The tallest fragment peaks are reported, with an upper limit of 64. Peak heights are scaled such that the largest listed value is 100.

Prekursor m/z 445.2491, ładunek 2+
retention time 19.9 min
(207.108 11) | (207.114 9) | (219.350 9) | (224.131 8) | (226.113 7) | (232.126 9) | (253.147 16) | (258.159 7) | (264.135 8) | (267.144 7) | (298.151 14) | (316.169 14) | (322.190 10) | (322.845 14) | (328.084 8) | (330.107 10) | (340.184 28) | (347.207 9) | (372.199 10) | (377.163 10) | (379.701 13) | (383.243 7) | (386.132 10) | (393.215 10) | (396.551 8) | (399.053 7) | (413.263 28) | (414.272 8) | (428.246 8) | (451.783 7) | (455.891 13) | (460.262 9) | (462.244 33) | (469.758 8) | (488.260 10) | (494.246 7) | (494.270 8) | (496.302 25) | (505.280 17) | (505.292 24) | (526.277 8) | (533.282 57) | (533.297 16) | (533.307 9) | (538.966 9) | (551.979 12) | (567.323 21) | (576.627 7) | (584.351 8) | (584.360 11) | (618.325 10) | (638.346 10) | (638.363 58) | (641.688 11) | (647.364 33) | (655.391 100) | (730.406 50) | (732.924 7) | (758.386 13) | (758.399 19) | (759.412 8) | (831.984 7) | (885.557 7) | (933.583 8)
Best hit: SFARAPQL
Match confidence: very strong
Mods: none
Formula: C40H64N12O11
Theoretical neutral mass: 888.4818 Da
Error: +2.1 ppm
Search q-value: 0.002
Observed mass: 888.484 Da
Stretches of unproven order: S1-F2, P6-Q7
Assigned peaks: 207.114 a2; 267.144 b5^2; 340.184 y3-17; 379.701 b7^2; 393.215 y7-17^2; 428.246 y4; 462.244 b4; 533.282 b5; 567.323 y5-17; 584.351 y5; 638.363 y6-17; 655.391 y6; 758.399 b7

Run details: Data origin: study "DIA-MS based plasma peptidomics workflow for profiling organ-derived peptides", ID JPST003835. The analysed material came from Mus musculus. Experimental condition: material: cerebellum; extract: endogenous peptide extract. The spectra come from peptides that were not subjected to protease digestion. The spectra were recorded on timsTOF HT.